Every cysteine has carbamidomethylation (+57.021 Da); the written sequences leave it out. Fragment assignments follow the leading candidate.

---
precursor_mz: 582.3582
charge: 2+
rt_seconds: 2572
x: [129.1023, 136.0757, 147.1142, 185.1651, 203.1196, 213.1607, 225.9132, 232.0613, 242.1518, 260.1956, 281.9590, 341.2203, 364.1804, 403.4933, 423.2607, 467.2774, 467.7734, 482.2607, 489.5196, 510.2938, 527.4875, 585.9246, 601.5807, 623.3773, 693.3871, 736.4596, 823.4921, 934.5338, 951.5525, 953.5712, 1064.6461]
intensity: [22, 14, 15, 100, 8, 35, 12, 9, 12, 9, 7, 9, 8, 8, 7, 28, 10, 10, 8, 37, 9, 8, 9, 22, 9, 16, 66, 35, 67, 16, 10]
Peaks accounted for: 129.1023 [y1-H2O]; 136.0757 [immonium Y]; 147.1142 [y1]; 185.1651 [a2]; 213.1607 [b2]; 242.1518 [internal LQ]; 260.1956 [y2]; 341.2203 [b3]; 423.2607 [y3]; 467.2774 [y8-H2O(2+)]; 467.7734 [y8-NH3(2+)]; 510.2938 [y4]; 623.3773 [y5]; 736.4596 [y6]; 823.4921 [y7]; 934.5338 [y8-NH3]; 951.5525 [y8]; 1064.6461 [y9]
Match: VLQSLISYLK
ID confidence: high
Molecular formula: C55H94N12O15
Monoisotopic mass: 1162.6962 Da
Precursor mass error: +4.9 ppm
Backbone bonds with an ion: 9 of 9
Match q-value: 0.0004
Stretches of unproven order: none

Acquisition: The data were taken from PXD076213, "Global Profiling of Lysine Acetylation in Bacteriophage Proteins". The protein sample was treated with trypsin for digestion. Spectra were acquired by HCD fragmentation; the instrument was Q Exactive HF.